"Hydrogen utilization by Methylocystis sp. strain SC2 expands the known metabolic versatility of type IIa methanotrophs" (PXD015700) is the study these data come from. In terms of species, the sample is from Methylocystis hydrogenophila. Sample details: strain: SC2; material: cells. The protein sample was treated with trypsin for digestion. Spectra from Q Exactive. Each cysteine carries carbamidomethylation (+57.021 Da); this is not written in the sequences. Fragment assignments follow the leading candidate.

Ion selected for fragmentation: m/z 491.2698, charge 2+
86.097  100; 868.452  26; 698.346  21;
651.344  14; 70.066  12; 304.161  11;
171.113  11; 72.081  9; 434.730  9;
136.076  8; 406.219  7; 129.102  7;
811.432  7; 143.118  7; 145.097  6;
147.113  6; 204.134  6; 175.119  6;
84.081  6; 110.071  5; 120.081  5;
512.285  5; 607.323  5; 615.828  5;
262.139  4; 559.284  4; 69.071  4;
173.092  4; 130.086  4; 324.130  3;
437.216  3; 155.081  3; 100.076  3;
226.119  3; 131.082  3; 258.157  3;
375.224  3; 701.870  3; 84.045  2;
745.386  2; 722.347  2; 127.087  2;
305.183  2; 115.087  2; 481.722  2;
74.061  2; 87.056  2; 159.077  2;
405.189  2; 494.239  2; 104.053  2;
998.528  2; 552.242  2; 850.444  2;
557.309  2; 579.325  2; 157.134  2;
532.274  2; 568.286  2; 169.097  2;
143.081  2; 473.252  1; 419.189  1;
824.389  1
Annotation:
147.113 y1 +K
262.139 y2 +D
375.224 y3 +I
512.285 y4 +H
698.346 y6 +GE
811.432 y7 +I
406.219 y7 2+
868.452 y8 +G
434.730 y8 2+
171.113 b2 +IG
607.323 b6
304.161 b6 2+
129.102 y1-H2O
130.086 y1-NH3
850.444 y8-H2O
143.118 a2
579.325 a6
324.130 internal GEH
437.216 internal IGEH
84.045 E-H2O immonium
84.081 K-NH3 immonium
86.097 L/I immonium
110.071 H immonium
Best hit: IGIGEHIDK
Confidence: secure
PTMs: none
Calculated mass: 980.5291 Da
Precursor error: -4.1 ppm
Bond coverage: 7 of 8
Residues whose order the peaks leave open: G4-E5